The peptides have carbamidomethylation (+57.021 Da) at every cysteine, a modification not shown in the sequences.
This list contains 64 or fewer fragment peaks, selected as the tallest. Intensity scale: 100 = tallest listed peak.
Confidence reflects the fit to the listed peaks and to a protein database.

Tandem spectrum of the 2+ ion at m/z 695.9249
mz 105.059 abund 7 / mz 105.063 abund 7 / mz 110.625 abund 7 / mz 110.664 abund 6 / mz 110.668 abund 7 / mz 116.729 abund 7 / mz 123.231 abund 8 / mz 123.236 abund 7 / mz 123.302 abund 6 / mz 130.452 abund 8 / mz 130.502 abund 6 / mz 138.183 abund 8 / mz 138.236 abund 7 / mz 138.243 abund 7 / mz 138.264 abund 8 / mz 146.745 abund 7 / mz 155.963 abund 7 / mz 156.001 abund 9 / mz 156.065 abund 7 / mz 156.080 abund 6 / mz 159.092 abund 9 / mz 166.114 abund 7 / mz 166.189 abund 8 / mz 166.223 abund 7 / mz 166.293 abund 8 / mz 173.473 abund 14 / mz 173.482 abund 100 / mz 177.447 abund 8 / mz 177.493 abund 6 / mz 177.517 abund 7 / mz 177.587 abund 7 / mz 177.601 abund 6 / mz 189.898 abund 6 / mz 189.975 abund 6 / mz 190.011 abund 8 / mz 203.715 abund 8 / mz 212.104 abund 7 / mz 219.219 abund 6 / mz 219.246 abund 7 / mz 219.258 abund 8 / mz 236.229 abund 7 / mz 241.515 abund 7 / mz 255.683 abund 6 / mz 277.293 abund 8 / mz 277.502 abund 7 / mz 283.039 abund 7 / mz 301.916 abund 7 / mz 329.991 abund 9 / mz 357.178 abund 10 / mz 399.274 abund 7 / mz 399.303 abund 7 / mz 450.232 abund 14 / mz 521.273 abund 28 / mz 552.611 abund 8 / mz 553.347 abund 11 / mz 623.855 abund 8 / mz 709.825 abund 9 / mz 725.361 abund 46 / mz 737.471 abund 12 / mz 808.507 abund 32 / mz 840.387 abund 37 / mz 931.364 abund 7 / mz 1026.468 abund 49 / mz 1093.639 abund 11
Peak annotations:
mz,ion
553.347,y5
737.471,y7 +AI
808.507,y8 +A
1093.639,y11 +DGI
Possible peptides:
1. ALLDGIAAIPAIPR (90%)
Mods: none | Molecular formula: C64H111N17O17 | Monoisotopic mass: 1389.8344 Da | Precursor error: +0.6 ppm | Explained intensity: 9% | Cleavages seen: 4 of 13 | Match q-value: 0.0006

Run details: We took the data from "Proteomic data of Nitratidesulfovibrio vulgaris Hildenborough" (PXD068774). The sample was taken from Nitratidesulfovibrio vulgaris str. Hildenborough. Digestion of the proteins employed trypsin. Acquisition: HCD on Orbitrap Fusion.